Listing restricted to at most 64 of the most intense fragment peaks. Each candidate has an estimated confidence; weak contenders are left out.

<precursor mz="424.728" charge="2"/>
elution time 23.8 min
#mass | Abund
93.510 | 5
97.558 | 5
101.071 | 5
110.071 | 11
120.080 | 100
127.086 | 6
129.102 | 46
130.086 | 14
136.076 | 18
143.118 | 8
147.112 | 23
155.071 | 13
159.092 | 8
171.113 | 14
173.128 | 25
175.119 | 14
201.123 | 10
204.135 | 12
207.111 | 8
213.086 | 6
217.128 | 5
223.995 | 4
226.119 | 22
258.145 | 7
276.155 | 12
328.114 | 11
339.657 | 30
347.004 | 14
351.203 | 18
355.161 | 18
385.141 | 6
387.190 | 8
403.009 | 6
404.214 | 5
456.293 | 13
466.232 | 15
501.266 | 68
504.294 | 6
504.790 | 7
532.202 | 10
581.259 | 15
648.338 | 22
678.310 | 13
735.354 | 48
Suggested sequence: LSFPQEK
Estimated probability: 99%
Molecular formula: C39H61N9O12
Theoretical neutral mass: 847.4440 Da
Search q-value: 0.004
Peak annotations:
m/z 101.071: immonium Q
m/z 120.080: immonium F
m/z 129.102: y1-H2O
m/z 130.086: y1-NH3
m/z 147.112: y1
m/z 173.128: a2
m/z 201.123: b2
m/z 226.119: internal-PQ
m/z 258.145: y2-H2O
m/z 276.155: y2
m/z 355.161: internal-PQE
m/z 387.190: y3-NH3
m/z 404.214: y3
m/z 501.266: y4
m/z 648.338: y5

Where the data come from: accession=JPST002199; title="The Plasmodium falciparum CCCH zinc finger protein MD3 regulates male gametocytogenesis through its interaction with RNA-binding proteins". Recorded for this sample: organism: Plasmodium falciparum. Protease for the digest: trypsin. Peptide fragmentation: HCD.